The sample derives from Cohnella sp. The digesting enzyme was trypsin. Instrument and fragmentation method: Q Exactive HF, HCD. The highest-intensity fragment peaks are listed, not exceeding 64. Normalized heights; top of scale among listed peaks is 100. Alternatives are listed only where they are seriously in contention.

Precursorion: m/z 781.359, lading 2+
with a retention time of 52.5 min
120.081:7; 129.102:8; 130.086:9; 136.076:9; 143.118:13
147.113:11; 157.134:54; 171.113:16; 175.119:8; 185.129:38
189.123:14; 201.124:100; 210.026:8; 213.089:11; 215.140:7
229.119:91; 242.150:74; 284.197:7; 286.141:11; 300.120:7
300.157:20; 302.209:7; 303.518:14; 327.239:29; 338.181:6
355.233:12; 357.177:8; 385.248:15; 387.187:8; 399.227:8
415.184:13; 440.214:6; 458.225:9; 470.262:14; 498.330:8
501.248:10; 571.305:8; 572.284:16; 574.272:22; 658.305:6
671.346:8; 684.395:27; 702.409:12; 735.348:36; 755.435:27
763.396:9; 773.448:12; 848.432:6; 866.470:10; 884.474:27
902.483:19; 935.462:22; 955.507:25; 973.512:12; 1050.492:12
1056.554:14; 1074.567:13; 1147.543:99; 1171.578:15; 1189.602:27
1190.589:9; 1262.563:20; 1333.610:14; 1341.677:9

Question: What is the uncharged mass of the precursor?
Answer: The m/z less the proton mass (1.00728), all multiplied by 2, is 1560.703 Da.

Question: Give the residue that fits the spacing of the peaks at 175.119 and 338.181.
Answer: Gap 163.062: tyrosine (Y), residue mass 163.063.

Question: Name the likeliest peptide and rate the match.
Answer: DLADPDSIYAYYR (prob. 90%)

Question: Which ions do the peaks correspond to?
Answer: imm. Y at 136.076, internal LA-CO at 157.134, y1 at 175.119, internal LA at 185.129, a2 at 201.124, internal DP at 213.089, b2 at 229.119, internal PDS at 300.120, b3 at 300.157, y2 at 338.181, a4 at 387.187, b4 at 415.184, y3 at 501.248, y4 at 572.284, y9^2+ at 574.272, y11-H2O^2+ at 658.305, y5 at 735.348, y6 at 848.432, y7 at 935.462, y8 at 1050.492, y9 at 1147.543, y10 at 1262.563, y11 at 1333.610

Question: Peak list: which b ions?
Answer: b2, b3 and b4.

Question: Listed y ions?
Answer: y1, y2, y3, y4, y5, y6, y7, y8, y9, y10 and y11.